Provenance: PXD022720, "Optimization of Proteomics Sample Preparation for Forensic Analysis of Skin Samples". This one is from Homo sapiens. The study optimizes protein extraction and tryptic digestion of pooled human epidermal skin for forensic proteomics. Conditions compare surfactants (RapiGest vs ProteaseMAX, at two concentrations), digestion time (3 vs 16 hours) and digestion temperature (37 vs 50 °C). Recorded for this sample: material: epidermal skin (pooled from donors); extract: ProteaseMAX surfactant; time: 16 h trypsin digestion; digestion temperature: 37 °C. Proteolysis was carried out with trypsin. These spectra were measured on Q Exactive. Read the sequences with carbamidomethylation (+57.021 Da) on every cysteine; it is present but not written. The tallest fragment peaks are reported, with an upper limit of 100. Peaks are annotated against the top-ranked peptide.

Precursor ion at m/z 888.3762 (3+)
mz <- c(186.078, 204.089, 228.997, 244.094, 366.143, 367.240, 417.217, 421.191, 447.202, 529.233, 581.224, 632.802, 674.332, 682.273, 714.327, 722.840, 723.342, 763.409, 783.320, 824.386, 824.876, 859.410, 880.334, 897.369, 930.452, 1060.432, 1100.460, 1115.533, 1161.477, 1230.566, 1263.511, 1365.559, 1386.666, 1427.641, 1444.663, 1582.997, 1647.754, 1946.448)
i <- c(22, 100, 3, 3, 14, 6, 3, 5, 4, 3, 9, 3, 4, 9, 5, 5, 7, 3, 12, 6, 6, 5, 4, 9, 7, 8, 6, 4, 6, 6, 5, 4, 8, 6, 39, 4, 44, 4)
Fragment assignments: HexNAc-H2O (186.078), HexNAc (204.089), HexHexNAc (366.143), b(4)-H2O (367.240), y(3) (421.191), y(4) (581.224), y(5) (682.273), Y0 2+ (722.840), Y0 2+ isotope (723.342), b(7) (763.409), y(6) (783.320), Y1 2+ (824.386), y(7)-NH3 (880.334), y(7) (897.369), y(8) (1060.432), y(9) (1161.477), Y0 (1444.663), Y1 (1647.754)
Call: LGLTYNTTCCNK plus an N-glycan near 1216 Da; its composition is open, taking the precursor as the M+2 isotope peak
Estimated confidence: very likely
Measured neutral mass: 2662.107 Da